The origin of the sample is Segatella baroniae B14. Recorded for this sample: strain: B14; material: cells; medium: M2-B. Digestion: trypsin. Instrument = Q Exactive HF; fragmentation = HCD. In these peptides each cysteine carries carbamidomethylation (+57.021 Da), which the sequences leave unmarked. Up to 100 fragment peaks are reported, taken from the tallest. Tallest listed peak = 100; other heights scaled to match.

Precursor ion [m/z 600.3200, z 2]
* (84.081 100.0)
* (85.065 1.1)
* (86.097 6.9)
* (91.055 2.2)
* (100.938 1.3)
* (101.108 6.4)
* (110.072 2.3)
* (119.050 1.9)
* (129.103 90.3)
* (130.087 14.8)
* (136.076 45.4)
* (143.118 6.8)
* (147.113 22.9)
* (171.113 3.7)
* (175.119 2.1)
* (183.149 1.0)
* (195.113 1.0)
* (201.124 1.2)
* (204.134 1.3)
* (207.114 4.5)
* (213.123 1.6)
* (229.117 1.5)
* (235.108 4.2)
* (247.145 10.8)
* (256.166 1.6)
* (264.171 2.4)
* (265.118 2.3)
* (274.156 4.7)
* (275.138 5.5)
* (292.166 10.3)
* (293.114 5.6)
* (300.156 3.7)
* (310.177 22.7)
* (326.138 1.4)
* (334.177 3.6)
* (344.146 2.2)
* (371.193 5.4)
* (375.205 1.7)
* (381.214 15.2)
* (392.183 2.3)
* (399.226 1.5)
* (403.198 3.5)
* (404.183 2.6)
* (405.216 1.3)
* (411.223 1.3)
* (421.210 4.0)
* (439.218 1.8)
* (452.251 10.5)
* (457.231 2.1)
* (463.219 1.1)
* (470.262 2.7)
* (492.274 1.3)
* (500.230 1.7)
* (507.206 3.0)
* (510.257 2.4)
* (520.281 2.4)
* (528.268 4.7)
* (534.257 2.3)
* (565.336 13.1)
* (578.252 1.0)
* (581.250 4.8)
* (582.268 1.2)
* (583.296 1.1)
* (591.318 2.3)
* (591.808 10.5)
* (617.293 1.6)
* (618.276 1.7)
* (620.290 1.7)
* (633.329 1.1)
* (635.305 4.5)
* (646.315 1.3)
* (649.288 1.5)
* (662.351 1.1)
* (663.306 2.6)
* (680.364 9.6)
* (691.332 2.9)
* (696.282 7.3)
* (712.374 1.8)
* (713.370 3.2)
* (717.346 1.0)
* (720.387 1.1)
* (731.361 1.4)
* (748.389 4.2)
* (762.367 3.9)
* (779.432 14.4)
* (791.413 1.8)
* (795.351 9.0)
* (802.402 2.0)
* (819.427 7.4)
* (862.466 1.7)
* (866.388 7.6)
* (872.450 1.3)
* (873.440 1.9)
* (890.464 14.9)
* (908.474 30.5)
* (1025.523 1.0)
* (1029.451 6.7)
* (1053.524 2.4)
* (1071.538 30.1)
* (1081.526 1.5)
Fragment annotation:
147.113 → y1
310.177 → y2
381.214 → y3
452.251 → y4
565.336 → y5
680.364 → y6
779.432 → y7
908.474 → y8
1071.538 → y9
292.166 → b2
421.210 → b3
520.281 → b4
635.305 → b5
748.389 → b6
819.427 → b7
890.464 → b8
1053.524 → b9
129.103 → y1-H2O
130.087 → y1-NH3
662.351 → y6-H2O
274.156 → b2-H2O
275.138 → b2-NH3
403.198 → b3-H2O
404.183 → b3-NH3
617.293 → b5-H2O
618.276 → b5-NH3
731.361 → b6-NH3
802.402 → b7-NH3
872.450 → b8-H2O
873.440 → b8-NH3
101.108 → a1
264.171 → a2
862.466 → a8
591.318 → prec-H2O^2
591.808 → prec-NH3^2
201.124 → int EV-CO
207.114 → int AY-CO
229.117 → int EV
235.108 → int AY
256.166 → int LAA
265.118 → int YE-CO
293.114 → int YE
300.156 → int DLA
326.138 → int EVD-H2O
344.146 → int EVD
371.193 → int DLAA
392.183 → int YEV
399.226 → int VDLA
457.231 → int EVDL
507.206 → int YEVD
84.081 → Imm-K-NH3
86.097 → Imm-L/I
136.076 → Imm-Y
Best candidate: KYEVDLAAYK (99%)
Mods: none
Formula: C56H86N12O17
Monoisotopic mass: 1198.6234 Da
Share of listed intensity explained: 82%
Cleavages seen: 9 of 9
Protein: Putative lipoprotein (PBR_1093, D8E004)
Organism: Segatella baroniae